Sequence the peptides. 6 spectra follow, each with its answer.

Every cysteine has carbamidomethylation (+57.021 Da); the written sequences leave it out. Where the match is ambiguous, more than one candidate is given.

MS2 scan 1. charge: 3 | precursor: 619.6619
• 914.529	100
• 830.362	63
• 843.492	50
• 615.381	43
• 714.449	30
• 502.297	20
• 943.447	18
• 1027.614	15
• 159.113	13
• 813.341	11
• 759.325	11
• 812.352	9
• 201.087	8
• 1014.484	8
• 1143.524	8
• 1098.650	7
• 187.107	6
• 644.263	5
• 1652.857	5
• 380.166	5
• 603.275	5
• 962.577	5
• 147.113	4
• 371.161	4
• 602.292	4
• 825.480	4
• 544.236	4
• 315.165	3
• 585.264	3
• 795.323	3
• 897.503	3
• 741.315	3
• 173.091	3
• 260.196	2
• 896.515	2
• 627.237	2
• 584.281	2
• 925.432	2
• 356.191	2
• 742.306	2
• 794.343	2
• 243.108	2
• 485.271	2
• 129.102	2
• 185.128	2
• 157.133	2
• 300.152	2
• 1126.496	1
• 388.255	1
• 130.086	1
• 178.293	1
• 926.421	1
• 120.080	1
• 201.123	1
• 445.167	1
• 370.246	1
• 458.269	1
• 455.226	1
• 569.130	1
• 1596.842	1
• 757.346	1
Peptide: SVQNDSQALAEVLNQLK [0.99]
What each peak is:
- 914.529: y8+
- 830.362: b8+
- 843.492: y7+
- 615.381: y5+
- 714.449: y6+
- 502.297: y4+
- 943.447: b9+
- 1027.614: y9+
- 159.113: a2+
- 813.341: b8-NH3+
- 759.325: b7+
- 812.352: b8-H2O+
- 201.087: internal AE
- 1014.484: b10+
- 1143.524: b11+
- 1098.650: y10+
- 187.107: b2+
- 1652.857: y15-H2O+
- 147.113: y1+
- 825.480: y7-H2O+
- 544.236: b5+
- 315.165: b3+
- 897.503: y8-NH3+
- 741.315: b7-H2O+
- 173.091: internal AE-CO
- 260.196: y2+
- 896.515: y8-H2O+
- 925.432: b9-H2O+
- 356.191: internal LNQ
- 243.108: internal QN
- 485.271: y4-NH3+
- 129.102: y1-H2O+
- 185.128: internal AL
- 157.133: internal AL-CO
- 300.152: internal AEV
- 1126.496: b11-NH3+
- 388.255: y3+
- 130.086: y1-NH3+
- 926.421: b9-NH3+
- 445.167: internal QNDS
- 370.246: y3-H2O+

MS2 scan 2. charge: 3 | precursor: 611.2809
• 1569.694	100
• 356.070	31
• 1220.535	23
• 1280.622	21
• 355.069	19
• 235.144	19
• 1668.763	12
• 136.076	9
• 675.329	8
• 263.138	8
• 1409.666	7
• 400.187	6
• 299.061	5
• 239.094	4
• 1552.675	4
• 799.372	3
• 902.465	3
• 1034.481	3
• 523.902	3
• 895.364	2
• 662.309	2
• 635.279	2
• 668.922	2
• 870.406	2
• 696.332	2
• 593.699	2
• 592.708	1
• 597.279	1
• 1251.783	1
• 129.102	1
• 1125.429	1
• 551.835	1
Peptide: YVCEGPSHGGLPGASSEK [0.90]
What each peak is:
- 1569.694: y16+
- 1280.622: y14+
- 235.144: a2+
- 1668.763: y17+
- 136.076: Imm-Y
- 675.329: y7+
- 263.138: b2+
- 1409.666: y15+
- 1552.675: y16-NH3+
- 902.465: y10+
- 523.902: y16+++
- 696.332: y15-H2O++
- 129.102: y1-H2O+

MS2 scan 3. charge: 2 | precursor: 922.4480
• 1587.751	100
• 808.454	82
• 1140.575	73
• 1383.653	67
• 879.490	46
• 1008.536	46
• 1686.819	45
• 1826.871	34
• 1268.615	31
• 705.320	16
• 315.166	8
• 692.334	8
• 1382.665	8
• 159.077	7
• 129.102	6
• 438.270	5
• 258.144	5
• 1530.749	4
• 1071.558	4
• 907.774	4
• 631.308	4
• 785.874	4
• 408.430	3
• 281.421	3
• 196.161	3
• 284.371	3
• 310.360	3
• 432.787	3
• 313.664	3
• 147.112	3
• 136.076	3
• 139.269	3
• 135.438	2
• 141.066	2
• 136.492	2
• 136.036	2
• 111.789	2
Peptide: SAVGFNEMEAPTTAYKK [0.99]
What each peak is:
- 808.454: y7+
- 879.490: y8+
- 1008.536: y9+
- 1268.615: y11+
- 705.320: b7+
- 315.166: b4+
- 1382.665: y12+
- 159.077: b2+
- 129.102: y1-H2O+
- 438.270: y3+
- 258.144: b3+
- 147.112: y1+
- 136.076: Imm-Y
- 141.066: b2-H2O+

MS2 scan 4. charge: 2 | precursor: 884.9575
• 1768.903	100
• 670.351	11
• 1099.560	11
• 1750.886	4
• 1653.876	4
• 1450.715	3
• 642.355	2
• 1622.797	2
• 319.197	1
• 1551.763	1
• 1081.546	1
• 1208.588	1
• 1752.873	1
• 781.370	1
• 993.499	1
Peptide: DREVGIPPEQSLETAK [0.90]
What each peak is:
- 1768.903: prec+
- 670.351: b6+
- 1099.560: y10+
- 1653.876: y15+
- 1450.715: b13+
- 642.355: a6+
- 1622.797: b15+
- 319.197: y3+
- 1551.763: b14+
- 1081.546: y10-H2O+
- 1208.588: b11+
- 993.499: b9+

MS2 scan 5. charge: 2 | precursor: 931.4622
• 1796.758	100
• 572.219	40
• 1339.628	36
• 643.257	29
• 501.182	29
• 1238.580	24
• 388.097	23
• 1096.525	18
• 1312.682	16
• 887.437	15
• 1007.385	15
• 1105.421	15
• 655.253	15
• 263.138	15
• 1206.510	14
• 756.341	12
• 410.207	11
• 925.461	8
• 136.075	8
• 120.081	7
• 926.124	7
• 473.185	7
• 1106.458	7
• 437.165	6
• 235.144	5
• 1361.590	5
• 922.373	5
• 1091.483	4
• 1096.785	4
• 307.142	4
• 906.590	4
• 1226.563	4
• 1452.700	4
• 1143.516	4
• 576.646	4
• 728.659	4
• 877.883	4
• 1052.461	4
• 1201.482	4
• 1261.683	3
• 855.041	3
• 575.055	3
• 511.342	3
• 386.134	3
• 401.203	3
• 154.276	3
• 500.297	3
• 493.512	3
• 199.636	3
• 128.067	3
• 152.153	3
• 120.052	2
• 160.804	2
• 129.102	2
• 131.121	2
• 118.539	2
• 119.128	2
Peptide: YVFITGCDSGFGNLLAK [0.90]
What each peak is:
- 1339.628: y13+
- 1238.580: y12+
- 263.138: b2+
- 410.207: b3+
- 136.075: Imm-Y
- 120.081: Imm-F
- 235.144: a2+
- 1452.700: y14+
- 129.102: y1-H2O+

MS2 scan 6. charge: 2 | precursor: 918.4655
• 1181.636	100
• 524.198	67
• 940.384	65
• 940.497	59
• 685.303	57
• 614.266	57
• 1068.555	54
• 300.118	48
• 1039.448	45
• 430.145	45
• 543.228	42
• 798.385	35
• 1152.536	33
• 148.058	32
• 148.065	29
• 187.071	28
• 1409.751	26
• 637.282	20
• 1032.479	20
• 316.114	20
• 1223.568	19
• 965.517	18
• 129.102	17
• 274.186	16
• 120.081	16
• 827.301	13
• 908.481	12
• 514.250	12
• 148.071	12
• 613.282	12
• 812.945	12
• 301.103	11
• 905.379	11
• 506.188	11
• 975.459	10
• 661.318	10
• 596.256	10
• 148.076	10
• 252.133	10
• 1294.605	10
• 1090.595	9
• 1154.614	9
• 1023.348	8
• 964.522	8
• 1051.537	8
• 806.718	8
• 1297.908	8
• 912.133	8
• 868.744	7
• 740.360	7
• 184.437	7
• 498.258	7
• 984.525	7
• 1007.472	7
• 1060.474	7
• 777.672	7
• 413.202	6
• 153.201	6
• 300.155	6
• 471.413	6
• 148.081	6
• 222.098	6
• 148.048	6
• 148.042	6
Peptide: EPAEDILQTLLDSTYK [0.90]
What each peak is:
- 1181.636: y10+
- 524.198: b5-H2O+
- 940.497: y8+
- 1068.555: y9+
- 1409.751: y12+
- 637.282: b6-H2O+
- 316.114: internal AED
- 129.102: y1-H2O+
- 613.282: y5+
- 596.256: y5-NH3+
- 1051.537: y9-NH3+
- 498.258: y4+

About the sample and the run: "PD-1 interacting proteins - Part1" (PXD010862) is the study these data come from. This one is from Mus musculus. The study identifies proteins interacting with the coinhibitory receptor PD-1 in primary mouse CD4+ effector T cells by affinity purification of endogenously Twin-Strep-tagged PD-1 followed by mass spectrometry. Cells from PD-1-OST knock-in mice and from wild-type control mice were left unstimulated or treated with pervanadate for 2, 5 or 15 min, in three independent biological replicates. Digest: trypsin. Instrument | Orbitrap Fusion Lumos. The software merged each recognised isotope cluster into one peak at charge 1.